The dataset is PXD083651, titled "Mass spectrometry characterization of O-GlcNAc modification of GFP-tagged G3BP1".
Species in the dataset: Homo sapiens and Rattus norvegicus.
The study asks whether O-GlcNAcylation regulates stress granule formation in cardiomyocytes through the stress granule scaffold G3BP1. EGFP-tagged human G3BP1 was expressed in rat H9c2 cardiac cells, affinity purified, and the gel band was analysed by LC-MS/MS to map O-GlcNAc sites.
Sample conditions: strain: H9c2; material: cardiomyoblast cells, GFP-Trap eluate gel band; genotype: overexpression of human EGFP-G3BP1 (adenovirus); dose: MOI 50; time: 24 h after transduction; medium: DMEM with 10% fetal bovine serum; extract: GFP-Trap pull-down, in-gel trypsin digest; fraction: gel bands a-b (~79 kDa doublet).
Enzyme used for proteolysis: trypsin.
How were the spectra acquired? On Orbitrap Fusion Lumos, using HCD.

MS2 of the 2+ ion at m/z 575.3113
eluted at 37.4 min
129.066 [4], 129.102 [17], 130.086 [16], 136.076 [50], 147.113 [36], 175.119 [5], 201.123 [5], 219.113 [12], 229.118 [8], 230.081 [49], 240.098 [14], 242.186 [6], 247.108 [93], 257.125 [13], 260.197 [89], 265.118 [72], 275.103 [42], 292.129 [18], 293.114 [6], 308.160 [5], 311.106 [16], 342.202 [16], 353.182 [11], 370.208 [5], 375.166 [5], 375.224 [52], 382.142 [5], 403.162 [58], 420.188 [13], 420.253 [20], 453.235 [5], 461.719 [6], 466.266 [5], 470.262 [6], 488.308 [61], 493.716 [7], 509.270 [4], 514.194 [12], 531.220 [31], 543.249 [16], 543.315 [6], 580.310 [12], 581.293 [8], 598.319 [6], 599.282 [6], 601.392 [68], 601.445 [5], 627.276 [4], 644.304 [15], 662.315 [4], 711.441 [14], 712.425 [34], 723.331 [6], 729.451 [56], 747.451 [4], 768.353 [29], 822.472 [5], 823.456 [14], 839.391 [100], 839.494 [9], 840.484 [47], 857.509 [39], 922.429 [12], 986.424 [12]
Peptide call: EYQQIVELK
Posterior probability: 0.65
Other candidates: YEQQIVELK (0.10)
Two adjacent residues could be the other way round.
Observed mass: 1148.608 Da
Peaks accounted for, assuming the first:
260.20,y2
265.12,a2
601.39,y5
488.31,y4
403.16,b3-H2O
729.45,y6
136.08,immonium Y
840.48,y7-NH3
275.10,b2-H2O
857.51,y7
147.11,y1
712.43,y6-NH3
531.22,b4-H2O
420.25,y7-H2O++
292.13,int YQ
129.10,y1-H2O
130.09,y1-NH3
342.20,int IVE
644.30,b5-H2O
711.44,y6-H2O
257.13,int QQ
420.19,int YQQ
839.49,y7-H2O
229.12,int VE
293.11,b2
470.26,int QIVE
242.19,y2-H2O
201.12,int VE-CO
370.21,int QQI
662.32,b5